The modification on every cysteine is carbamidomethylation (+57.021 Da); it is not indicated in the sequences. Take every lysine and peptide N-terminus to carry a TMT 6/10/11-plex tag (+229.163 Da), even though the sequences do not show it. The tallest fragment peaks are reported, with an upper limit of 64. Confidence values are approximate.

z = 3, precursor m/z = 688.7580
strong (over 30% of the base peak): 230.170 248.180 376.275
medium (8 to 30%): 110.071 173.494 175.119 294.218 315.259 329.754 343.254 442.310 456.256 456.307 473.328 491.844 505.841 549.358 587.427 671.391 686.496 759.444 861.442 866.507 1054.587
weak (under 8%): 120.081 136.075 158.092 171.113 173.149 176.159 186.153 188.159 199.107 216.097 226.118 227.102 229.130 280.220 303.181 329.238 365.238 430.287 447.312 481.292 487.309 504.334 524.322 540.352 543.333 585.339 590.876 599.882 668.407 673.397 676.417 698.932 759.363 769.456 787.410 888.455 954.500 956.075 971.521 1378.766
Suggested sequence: KVPQVSTPTLVE[Dehydrated]VAR
How sure: 85%
Other possibilities: anything else, probability 15%
Modifications: dehydration on E12 | Theoretical neutral mass: 2063.2509 Da | Error: +0.6 ppm | Explained intensity: 41% | Observed mass: 2063.252 Da | Order not shown by the fragments: P3-Q4, L10-V11, E12-A14
Ion assignments: 158.092: y1-NH3, 175.119: y1, 229.130: y2-NH3, 230.170: tag ion, 294.218: b1 2+, 456.256: y4, 456.307: b4 2+, 505.841: b5 2+, 540.352: b6-H2O 2+, 549.358: b6 2+, 587.427: b1, 590.876: b7-H2O 2+, 599.882: b7 2+, 668.407: y6, 686.496: b2, 698.932: b9 2+, 769.456: y7, 866.507: y8, 1054.587: y10, 1378.766: y13

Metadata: The sample was prepared from Sus scrofa domesticus. Sample details: strain: Large White; material: myocardial tissue. Cleaved with trypsin. Spectra were acquired by HCD fragmentation; the instrument was Orbitrap Fusion.